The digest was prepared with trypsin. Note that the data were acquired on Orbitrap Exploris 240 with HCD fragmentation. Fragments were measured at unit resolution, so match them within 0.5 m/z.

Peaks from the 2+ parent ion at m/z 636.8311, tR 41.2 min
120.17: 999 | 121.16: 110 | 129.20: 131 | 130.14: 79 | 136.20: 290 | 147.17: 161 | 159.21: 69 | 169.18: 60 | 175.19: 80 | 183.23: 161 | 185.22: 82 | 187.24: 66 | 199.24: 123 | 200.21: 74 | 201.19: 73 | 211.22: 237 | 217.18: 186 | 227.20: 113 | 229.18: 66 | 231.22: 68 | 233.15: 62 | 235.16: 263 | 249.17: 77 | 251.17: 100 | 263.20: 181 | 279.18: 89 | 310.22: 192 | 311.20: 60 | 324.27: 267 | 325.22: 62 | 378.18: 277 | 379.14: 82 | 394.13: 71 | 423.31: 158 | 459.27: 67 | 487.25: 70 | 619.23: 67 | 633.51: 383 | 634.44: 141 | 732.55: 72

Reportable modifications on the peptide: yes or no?
No modifications to list.

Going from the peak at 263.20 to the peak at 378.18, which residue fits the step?
Subtraction gives 114.98, which matches the residue mass of aspartate (D) (115.03).

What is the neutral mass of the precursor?
That works out to 1271.648 Da: (m/z − 1.00728) × 2.

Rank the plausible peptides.
FDDYVPLLYK
Est. probability: 0.99

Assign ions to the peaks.
m/z 129.20: y1-H2O
m/z 136.20: imm. Y
m/z 147.17: y1
m/z 235.16: a2
m/z 263.20: b2
m/z 310.22: y2
m/z 378.18: b3
m/z 379.14: b3 M+1
m/z 423.31: y3
m/z 633.51: y5
m/z 634.44: y5 M+1
m/z 732.55: y6

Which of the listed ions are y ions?
y1, y2, y3, y5 and y6.